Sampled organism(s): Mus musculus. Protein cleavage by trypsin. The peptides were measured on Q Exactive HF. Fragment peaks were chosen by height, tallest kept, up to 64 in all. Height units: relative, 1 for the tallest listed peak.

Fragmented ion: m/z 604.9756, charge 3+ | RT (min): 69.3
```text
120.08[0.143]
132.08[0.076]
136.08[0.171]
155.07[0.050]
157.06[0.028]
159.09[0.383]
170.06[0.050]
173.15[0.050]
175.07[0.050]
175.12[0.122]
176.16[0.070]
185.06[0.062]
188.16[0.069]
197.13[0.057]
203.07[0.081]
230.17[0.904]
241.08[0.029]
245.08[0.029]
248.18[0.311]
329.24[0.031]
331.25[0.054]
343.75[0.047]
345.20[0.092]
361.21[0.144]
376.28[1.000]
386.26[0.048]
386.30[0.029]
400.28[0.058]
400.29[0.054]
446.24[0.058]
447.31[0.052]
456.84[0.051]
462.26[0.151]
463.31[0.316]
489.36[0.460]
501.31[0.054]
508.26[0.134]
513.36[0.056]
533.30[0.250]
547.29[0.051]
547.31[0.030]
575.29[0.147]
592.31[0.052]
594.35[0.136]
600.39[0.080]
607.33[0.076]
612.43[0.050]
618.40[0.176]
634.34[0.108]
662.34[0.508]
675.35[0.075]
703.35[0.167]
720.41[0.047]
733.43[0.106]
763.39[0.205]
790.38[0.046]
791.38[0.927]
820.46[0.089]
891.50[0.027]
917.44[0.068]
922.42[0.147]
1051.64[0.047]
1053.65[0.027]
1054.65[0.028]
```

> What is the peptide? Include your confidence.
(+229.16)-MTAEEMASDELK(+229.16) - confident

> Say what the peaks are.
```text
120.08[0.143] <?>
132.08[0.076] <?>
136.08[0.171] <?>
155.07[0.050] <?>
157.06[0.028] <?>
159.09[0.383] <?>
170.06[0.050] <?>
173.15[0.050] <?>
175.07[0.050] <internal SD-CO>
175.12[0.122] <?>
176.16[0.070] <?>
185.06[0.062] <internal SD-H2O>
188.16[0.069] <?>
197.13[0.057] <?>
203.07[0.081] <internal SD>
230.17[0.904] <whole tag>
241.08[0.029] <?>
245.08[0.029] <internal DE>
248.18[0.311] <?>
329.24[0.031] <?>
331.25[0.054] <?>
343.75[0.047] <?>
345.20[0.092] <?>
361.21[0.144] <b1>
376.28[1.000] <y1>
386.26[0.048] <?>
386.30[0.029] <?>
400.28[0.058] <?>
400.29[0.054] <?>
446.24[0.058] <?>
447.31[0.052] <?>
456.84[0.051] <?>
462.26[0.151] <b2>
463.31[0.316] <?>
489.36[0.460] <y2>
501.31[0.054] <?>
508.26[0.134] <?>
513.36[0.056] <?>
533.30[0.250] <b3>
547.29[0.051] <?>
547.31[0.030] <?>
575.29[0.147] <?>
592.31[0.052] <?>
594.35[0.136] <?>
600.39[0.080] <y3-H2O>
607.33[0.076] <?>
612.43[0.050] <?>
618.40[0.176] <y3>
634.34[0.108] <a4>
662.34[0.508] <b4>
675.35[0.075] <?>
703.35[0.167] <?>
720.41[0.047] <?>
733.43[0.106] <y4>
763.39[0.205] <a5>
790.38[0.046] <?>
791.38[0.927] <b5>
820.46[0.089] <y5>
891.50[0.027] <y6>
917.44[0.068] <?>
922.42[0.147] <b6>
1051.64[0.047] <?>
1053.65[0.027] <?>
1054.65[0.028] <?>
```

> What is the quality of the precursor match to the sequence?
The computed m/z is 604.9756; the error is therefore -0.1 ppm.

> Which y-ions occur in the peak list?
y1, y2, y3, y4, y5 and y6.